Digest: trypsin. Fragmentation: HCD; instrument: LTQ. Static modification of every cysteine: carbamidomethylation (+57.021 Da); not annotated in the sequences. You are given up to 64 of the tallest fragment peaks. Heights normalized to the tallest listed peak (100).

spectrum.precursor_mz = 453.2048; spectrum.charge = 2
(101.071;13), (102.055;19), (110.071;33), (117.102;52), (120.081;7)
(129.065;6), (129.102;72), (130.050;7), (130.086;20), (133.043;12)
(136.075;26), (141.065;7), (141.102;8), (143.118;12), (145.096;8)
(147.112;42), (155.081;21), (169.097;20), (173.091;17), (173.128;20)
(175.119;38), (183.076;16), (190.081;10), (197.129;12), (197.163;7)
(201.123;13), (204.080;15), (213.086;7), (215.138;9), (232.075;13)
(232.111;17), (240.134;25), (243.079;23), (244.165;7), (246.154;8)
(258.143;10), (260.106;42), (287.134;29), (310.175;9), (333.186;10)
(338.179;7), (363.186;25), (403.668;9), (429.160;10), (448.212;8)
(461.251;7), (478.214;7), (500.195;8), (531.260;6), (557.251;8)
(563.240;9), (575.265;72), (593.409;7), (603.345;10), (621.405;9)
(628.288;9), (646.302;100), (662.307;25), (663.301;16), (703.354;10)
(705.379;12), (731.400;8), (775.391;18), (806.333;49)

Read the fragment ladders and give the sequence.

The precursor appears at m/z 453.2048 with charge 2+; its neutral mass is 904.395 Da.

y series, read from the C-terminus, starting from water plus a proton (19.018):
y1 147.112: +128.094 = K
y3 363.186: +216.074 = tentatively D + T, or E + S, order unknown
y4 478.214: +115.028 = D
y5 575.265: +97.051 = P
y6 646.302: +71.037 = A
y7 806.333: +160.031 = C(+57.02)
Difference between MH+ and the last y ion: 99.07 = V

What the steps support is VCAPD<216.074>K; they leave the rest open.

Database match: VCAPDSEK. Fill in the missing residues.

- SE: calculated 216.075, observed 216.074
Whole peptide: calculated 904.396 Da, measured 904.395.

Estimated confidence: almost certain
Labelled peaks: {"imm E": 102.055, "y1-H2O": 129.102, "y1-NH3": 130.086, "imm C(cam)": 133.043, "y1": 147.112, "a2": 232.111, "y2-H2O": 258.143, "b2": 260.106, "y3": 363.186, "y7 2+": 403.668, "PDSE internal": 429.160, "y4": 478.214, "y5-H2O": 557.251, "y5": 575.265, "y6-H2O": 628.288, "y6": 646.302, "y7": 806.333}